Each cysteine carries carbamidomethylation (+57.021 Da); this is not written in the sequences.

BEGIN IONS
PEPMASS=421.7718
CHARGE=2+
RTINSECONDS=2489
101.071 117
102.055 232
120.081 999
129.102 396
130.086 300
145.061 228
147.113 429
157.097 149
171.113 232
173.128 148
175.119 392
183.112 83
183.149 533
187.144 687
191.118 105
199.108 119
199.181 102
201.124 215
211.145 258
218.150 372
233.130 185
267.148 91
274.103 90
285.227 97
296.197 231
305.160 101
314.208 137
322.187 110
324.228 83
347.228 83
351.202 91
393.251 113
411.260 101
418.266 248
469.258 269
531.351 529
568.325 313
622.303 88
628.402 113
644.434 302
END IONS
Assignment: TPILSIAK
Confidence in the match: confident
Error: +2.1 ppm | Intensity explained: 37% | Bonds covered: 5 of 7 | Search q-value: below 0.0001 | Protein match: Mannitol dehydrogenase family protein (FUT82_00220, A0AAE6M5X3)
Assigned peaks:
129.102 → y1-H2O
130.086 → y1-NH3
147.113 → y1
171.113 → a2
199.108 → b2
201.124 → y2-NH3
218.150 → y2
314.208 → y3-NH3
324.228 → internal PIL
411.260 → internal PILS
418.266 → y4
531.351 → y5
644.434 → y6

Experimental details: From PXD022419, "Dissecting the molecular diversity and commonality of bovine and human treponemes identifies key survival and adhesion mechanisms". Digested with trypsin. Measurements were performed with Q Exactive as the instrument.